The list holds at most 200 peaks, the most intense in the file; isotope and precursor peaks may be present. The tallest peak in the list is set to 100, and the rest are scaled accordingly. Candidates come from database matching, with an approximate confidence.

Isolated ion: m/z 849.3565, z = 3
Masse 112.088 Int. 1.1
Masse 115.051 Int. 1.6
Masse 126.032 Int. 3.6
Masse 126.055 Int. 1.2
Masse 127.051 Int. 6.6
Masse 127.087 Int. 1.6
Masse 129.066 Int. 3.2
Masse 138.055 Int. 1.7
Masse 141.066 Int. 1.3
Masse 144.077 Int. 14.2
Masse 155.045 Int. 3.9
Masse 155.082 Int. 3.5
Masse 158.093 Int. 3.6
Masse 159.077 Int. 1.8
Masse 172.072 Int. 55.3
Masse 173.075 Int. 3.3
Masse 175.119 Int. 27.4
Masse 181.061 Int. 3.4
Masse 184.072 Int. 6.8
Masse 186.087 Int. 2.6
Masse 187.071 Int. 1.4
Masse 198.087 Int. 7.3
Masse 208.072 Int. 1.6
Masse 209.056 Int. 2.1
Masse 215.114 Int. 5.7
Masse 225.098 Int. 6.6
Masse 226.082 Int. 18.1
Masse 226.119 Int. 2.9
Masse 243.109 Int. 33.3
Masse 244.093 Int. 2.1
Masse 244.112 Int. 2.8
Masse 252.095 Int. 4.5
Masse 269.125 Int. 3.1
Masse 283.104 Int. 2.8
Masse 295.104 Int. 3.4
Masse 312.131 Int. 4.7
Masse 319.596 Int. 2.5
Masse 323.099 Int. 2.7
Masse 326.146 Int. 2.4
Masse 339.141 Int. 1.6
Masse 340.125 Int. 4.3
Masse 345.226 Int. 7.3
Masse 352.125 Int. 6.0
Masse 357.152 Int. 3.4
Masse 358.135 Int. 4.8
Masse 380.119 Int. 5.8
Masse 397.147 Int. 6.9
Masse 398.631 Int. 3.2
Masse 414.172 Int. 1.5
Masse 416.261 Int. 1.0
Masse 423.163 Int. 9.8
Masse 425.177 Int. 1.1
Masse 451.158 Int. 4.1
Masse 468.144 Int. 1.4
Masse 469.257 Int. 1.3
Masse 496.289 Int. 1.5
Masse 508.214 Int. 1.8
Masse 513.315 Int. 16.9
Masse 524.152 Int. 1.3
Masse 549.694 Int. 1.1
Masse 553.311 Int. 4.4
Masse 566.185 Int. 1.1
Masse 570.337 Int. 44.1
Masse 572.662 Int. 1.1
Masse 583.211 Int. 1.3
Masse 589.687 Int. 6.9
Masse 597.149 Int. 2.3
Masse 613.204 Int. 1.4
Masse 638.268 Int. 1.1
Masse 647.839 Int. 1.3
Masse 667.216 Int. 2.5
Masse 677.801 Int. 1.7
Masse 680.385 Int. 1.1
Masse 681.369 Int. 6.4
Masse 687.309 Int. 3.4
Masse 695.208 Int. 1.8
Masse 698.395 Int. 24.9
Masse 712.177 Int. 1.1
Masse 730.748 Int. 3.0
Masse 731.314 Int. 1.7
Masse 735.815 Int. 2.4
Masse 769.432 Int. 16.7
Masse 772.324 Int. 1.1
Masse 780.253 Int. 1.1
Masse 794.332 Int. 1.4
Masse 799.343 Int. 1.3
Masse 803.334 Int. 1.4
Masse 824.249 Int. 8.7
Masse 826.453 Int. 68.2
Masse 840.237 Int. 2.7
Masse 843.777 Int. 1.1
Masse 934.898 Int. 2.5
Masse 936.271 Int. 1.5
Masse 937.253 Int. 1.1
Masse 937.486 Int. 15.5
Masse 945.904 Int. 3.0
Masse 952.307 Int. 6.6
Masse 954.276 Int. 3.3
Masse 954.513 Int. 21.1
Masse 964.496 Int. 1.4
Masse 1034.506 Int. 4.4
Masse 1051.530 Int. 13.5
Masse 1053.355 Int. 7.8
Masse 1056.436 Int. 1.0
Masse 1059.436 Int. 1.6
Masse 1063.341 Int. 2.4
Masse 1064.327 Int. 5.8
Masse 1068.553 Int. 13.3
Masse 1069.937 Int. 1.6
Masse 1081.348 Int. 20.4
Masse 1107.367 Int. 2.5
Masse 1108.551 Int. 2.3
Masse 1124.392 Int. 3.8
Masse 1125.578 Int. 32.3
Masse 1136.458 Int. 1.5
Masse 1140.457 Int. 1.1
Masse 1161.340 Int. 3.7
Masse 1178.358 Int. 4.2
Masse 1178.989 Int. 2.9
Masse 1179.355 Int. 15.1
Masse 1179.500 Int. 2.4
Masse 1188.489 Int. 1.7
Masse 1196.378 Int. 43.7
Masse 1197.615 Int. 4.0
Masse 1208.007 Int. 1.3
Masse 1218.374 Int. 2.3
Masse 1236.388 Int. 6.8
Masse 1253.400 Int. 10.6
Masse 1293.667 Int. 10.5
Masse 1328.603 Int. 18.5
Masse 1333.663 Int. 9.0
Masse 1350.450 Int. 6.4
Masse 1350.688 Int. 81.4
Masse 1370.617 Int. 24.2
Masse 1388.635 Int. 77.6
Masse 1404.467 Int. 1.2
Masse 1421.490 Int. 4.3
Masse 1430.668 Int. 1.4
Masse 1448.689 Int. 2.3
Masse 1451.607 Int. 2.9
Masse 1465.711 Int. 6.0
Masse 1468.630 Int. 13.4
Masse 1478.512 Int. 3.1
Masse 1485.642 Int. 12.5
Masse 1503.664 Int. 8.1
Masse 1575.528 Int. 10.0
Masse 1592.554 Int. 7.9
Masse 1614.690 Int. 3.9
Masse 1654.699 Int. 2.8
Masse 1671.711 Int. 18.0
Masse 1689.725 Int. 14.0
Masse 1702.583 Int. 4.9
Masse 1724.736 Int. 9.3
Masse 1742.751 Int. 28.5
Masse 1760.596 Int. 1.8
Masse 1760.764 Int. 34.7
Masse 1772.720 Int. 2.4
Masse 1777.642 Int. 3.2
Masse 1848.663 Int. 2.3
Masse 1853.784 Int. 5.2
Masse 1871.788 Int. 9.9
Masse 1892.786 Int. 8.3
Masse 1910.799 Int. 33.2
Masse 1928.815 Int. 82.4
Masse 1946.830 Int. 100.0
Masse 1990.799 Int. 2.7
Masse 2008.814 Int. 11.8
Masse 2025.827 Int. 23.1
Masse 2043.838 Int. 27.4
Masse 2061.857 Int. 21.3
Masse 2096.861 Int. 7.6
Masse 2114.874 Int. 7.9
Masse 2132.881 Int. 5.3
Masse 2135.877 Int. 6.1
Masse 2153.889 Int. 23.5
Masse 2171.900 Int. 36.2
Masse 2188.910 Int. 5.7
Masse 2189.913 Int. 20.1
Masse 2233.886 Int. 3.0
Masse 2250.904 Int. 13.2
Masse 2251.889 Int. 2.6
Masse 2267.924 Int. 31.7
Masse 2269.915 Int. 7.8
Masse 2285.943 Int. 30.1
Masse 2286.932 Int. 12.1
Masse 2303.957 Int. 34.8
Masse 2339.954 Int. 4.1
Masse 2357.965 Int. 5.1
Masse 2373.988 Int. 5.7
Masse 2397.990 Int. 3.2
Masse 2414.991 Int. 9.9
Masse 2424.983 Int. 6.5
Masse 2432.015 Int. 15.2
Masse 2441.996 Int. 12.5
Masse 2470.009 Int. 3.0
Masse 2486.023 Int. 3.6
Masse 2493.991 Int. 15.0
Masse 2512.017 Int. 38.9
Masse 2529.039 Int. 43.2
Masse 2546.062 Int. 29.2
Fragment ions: no ion series assigned
Sequence: none found
Neutral mass: 2545.048 Da

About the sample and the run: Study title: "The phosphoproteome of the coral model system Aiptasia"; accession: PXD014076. The sample originates from Exaiptasia diaphana. Sample conditions: material: whole anemones; extract: TiO2 phosphopeptide enrichment after high pH fractionation. Peptides were produced with trypsin as the protease. Peaks come from MaxQuant's processed lists, in which most multiply charged fragments are given as 1+.